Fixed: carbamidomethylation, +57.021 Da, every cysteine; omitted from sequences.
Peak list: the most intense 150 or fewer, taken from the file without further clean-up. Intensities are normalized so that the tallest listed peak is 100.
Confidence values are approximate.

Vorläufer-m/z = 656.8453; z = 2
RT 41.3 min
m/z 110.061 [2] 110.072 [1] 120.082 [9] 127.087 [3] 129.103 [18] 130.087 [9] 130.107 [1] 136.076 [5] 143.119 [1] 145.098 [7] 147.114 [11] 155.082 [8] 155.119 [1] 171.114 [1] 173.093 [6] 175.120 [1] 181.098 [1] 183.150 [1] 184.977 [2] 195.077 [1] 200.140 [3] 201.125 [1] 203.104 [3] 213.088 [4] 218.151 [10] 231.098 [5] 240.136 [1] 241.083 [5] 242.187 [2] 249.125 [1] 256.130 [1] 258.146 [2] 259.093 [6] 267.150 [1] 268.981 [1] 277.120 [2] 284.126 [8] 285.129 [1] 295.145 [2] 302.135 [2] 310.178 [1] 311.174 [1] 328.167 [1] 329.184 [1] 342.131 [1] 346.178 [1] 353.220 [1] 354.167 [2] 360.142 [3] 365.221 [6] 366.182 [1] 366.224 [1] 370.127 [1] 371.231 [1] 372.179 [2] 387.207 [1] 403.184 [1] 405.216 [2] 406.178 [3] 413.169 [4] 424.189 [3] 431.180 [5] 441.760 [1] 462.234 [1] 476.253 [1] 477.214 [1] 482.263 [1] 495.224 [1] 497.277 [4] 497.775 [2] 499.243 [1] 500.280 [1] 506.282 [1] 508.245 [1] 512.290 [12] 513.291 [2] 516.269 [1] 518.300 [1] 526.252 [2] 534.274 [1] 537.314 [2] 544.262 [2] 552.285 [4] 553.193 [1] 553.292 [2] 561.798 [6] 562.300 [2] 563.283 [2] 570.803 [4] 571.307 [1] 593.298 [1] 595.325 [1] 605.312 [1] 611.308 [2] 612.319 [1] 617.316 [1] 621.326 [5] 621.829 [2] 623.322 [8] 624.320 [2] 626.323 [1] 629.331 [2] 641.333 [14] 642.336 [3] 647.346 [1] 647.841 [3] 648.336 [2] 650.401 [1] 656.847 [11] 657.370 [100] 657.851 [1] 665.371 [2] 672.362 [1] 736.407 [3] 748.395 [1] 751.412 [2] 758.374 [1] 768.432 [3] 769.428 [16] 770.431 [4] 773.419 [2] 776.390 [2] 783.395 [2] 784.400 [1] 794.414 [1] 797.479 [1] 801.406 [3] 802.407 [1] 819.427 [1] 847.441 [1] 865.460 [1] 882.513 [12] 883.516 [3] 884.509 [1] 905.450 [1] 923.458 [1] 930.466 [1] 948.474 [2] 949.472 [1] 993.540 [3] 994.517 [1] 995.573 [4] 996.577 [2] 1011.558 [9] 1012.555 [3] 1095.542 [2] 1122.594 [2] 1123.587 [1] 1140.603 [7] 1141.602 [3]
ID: ATEELKEFFAK
Reliability: 99%
PTMs: none; Monoisotopic mass: 1311.6711 Da; Bond coverage: 10 of 10; From protein: Twinfilin-2 (TWF2, Q6IBS0); Residues: 9-19; Precursor neutral mass: 1311.676 Da; Order not shown by the fragments: none
Peaks accounted for: imm F at 120.082, y1-H2O at 129.103, y1-NH3 at 130.087, y1-H2O 13C at 130.107, a2 at 145.098, y1 at 147.114, b2-H2O at 155.082, b2 at 173.093, y2-H2O at 200.140, y2-NH3 at 201.125, internal-TE-CO at 203.104, internal-TE-H2O at 213.088, y2 at 218.151, internal-TE at 231.098, internal-KE-H2O at 240.136, internal-EE-H2O at 241.083, internal-LK at 242.187, internal-EF-CO at 249.125, internal-KE at 258.146, internal-EE at 259.093, internal-FF-CO at 267.150, internal-EF at 277.120, b3-H2O at 284.126, b3-H2O 13C at 285.129, internal-FF at 295.145, b3 at 302.135, b6-NH3 2+ at 328.167, internal-TEE-H2O at 342.131, internal-ELK-H2O at 353.220, internal-EEL-H2O at 354.167, internal-TEE at 360.142, y3 at 365.221, internal-FFA at 366.182, y3 13C at 366.224, internal-ELK at 371.231, internal-EEL at 372.179, internal-KEF-H2O at 387.207, a4 at 403.184, internal-KEF at 405.216, internal-EFF-H2O at 406.178, b4-H2O at 413.169, internal-EFF at 424.189, b4 at 431.180, y7 2+ at 441.760, internal-EFFA at 495.224, y8-H2O 2+ at 497.277, y8-H2O 2+ 13C at 497.775, y8 2+ at 506.282, y4 at 512.290, y4 13C at 513.291, a5 at 516.269, internal-LKEF at 518.300, b5-H2O at 526.252, b5 at 544.262, internal-KEFF at 552.285, internal-KEFF 13C at 553.292, y9-H2O 2+ at 561.798, y9-H2O 2+ 13C at 562.300, y9 2+ at 570.803, y9 2+ 13C at 571.307, y10-H2O 2+ at 612.319, y10 2+ at 621.326, y10 2+ 13C at 621.829, y5-H2O at 623.322, y5-H2O 13C at 624.320, y5 at 641.333, y5 13C at 642.336, prec-H2O 2+ at 647.841, prec 2+ at 656.847, b6 at 672.362, y6-H2O at 751.412, y6 at 769.428, y6 13C at 770.431, b7-H2O at 783.395, b7-H2O 13C at 784.400, b7 at 801.406, b7 13C at 802.407, y7 at 882.513, y7 13C at 883.516, b8-H2O at 930.466, b8 at 948.474, b8 13C at 949.472, y8-H2O at 993.540, y8 at 1011.558, y8 13C at 1012.555, b9 at 1095.542, y9-H2O at 1122.594, y9 at 1140.603, y9 13C at 1141.602

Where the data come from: Sample species: Homo sapiens. Peptides were fragmented with HCD.